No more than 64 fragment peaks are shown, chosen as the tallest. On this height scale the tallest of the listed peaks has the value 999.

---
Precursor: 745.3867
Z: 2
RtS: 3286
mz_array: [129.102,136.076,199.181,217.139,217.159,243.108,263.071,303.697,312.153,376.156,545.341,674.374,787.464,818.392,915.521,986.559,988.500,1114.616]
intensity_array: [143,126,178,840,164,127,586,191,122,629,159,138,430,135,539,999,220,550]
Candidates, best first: {"M[Oxidation]DLQAQLEELRK": "99%"}
Elemental formula: C62H108N18O22S
Calculated monoisotopic mass: 1488.7606 Da
Error: -1.2 ppm
Matched intensity: 68%
Backbone bonds with an ion: 7 of 11
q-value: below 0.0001
Source protein: Phenylalanine--tRNA ligase alpha subunit (pheS, Q8CWX1)
Protein positions: 1-12
Neutral mass: 1488.759 Da
Stretches of unproven order: M1-D2, E9-K12
Identified fragments: [(129.102, "y1-H2O"), (263.071, "b2"), (312.153, "b3-CH4SO"), (376.156, "b3"), (545.341, "y4"), (674.374, "y5"), (787.464, "y6"), (915.521, "y7"), (986.559, "y8"), (1114.616, "y9")]

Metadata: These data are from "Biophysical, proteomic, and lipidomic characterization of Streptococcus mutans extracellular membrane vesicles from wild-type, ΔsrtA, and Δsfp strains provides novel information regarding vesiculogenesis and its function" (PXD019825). This one is from Streptococcus mutans serotype C. Sample conditions: material: cytoplasmic membrane; medium: Terleckyj defined medium; genotype: srtA deletion. Digestion was done with trypsin. Spectra from Q Exactive HF.